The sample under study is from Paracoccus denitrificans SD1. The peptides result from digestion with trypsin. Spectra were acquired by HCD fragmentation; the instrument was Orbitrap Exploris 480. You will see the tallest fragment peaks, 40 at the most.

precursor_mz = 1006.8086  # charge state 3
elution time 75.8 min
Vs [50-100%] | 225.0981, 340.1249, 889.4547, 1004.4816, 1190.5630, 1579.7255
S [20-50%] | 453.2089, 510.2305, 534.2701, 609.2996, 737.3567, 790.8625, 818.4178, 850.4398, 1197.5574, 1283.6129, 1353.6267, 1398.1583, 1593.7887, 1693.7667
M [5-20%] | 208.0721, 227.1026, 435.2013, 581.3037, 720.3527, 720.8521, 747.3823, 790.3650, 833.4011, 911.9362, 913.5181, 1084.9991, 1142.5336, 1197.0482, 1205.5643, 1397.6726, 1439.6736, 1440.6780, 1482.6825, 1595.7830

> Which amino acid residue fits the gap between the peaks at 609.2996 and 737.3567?
gap=128.0571; residue=glutamine (Q); residue mass=128.0586

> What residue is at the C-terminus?
That is arginine (R).

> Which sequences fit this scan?
1. SHDLGVQISMEKNPEYWDAANVVMER [confident, 99%]

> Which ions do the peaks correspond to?
225.0981 b2, 227.1026 int. PE, 340.1249 b3, 435.2013 y3, 453.2089 b4, 510.2305 b5, 534.2701 y4, 581.3037 a6, 609.2996 b6, 720.3527 b13^2, 720.8521 b13^2 M+1, 737.3567 b7, 747.3823 y6, 790.3650 y13^2, 790.8625 y13^2 M+1, 818.4178 y7, 833.4011 b15^2, 850.4398 b8, 889.4547 y8, 1004.4816 y9, 1084.9991 y18^2, 1190.5630 y10, 1197.0482 y20-NH3^2, 1197.5574 b11, 1205.5643 y20^2, 1283.6129 y22^2, 1353.6267 y11, 1397.6726 y24^2, 1482.6825 y12, 1579.7255 y13, 1693.7667 y14

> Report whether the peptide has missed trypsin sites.
Missed cleavages: 1; C-terminal to K12.

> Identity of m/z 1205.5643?
The m/z 1205.5643 peak is y20^2, meaning the last 20 residues (QISMEKNPEYWDAANVVMER), charge 2+.